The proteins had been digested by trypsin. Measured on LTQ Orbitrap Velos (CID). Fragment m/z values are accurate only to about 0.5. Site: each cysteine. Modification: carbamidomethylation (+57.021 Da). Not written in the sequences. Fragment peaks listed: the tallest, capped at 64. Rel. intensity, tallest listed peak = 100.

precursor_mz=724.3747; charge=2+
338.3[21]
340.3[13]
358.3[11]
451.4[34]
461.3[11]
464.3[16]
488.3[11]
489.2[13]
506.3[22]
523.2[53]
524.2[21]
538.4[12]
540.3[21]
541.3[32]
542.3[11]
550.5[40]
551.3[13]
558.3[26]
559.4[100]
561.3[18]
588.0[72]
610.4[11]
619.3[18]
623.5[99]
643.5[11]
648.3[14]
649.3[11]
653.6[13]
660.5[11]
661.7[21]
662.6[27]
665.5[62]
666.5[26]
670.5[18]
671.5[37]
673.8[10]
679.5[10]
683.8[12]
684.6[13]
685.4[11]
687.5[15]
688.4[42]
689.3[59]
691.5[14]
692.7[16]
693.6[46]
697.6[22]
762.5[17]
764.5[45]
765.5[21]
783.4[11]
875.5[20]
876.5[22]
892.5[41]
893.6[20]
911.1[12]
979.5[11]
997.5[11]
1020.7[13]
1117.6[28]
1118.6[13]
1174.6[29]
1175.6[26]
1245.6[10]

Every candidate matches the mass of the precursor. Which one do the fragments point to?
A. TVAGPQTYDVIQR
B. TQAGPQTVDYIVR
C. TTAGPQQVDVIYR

C, which is TTAGPQQVDVIYR. Compare the matched b and y ions: 1 for A, 8 for B and 17 for C.

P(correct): 99%
Assigned peaks: y2 (338.3), y3 (451.4), b6-H2O (538.4), y4 (550.5), y4 iso1 (551.3), y9++ (559.4), y10++ (588.0), y11++ (623.5), y5 (665.5), y5 iso1 (666.5), b7 (684.6), y6 (764.5), b8 (783.4), y7 (892.5), y7 iso1 (893.6), b10-H2O (979.5), b10 (997.5), y8 (1020.7), y9 (1117.6), y9 iso1 (1118.6), y10 (1174.6), y10 iso1 (1175.6), y11 (1245.6)